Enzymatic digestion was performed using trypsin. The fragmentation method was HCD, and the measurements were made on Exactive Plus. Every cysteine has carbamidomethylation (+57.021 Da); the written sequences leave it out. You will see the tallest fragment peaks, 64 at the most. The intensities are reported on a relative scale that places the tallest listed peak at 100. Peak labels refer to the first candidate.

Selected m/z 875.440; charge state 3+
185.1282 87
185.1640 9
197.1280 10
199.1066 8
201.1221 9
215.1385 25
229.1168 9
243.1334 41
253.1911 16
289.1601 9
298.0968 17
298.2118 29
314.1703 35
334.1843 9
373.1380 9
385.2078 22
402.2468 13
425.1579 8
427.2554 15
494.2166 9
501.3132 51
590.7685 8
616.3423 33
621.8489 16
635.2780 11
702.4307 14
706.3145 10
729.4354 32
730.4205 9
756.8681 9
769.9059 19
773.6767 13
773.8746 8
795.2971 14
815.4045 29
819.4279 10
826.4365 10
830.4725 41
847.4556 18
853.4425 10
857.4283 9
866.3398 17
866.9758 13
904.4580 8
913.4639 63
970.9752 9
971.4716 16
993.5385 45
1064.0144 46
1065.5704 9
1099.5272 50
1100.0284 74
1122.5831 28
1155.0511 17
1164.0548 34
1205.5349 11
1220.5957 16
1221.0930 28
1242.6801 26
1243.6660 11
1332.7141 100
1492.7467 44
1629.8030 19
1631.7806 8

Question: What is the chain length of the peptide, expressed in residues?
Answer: Length: 23 residues.

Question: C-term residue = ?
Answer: It is arginine (R).

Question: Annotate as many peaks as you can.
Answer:
289.16	y2 +NR
402.25	y3 +I
501.31	y4 +V
616.34	y5 +D
729.44	y6 +L
830.47	y7 +T
993.54	y8 +Y
1122.58	y9 +E
1332.71	y11 +PL
1492.75	y12 +C
1629.80	y13 +H
815.40	y13^2
913.46	y15^2 +PV
970.98	y16^2 +D
1064.01	y18^2 +GE
1099.53	y19^2 +A
1164.05	y20^2 +E
1220.60	y21^2 +L
185.13	b2 +LA
298.21	b3 +L
427.26	b4 +E
1631.78	b15
904.46	y15-H2O^2
1155.05	y20-H2O^2
197.13	internal PV
201.12	internal LD-CO
215.14	internal TL
229.12	internal LD
243.13	internal LE
298.10	internal HC
314.17	internal ALE
334.18	internal PVH
373.14	internal AGED
385.21	internal ALEA
494.22	internal PVHC
971.47	y16^2+i
1100.03	y19^2+i
1221.09	y21^2+i

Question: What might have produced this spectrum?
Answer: LALEAGEDPVHCPLEYTLDVINR
Conf.: 99%

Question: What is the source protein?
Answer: Iron-only hydrogenase maturation protein HydG (Moth_1734, Q2RHQ4), residues 131 to 153 (shared; other genes: 2).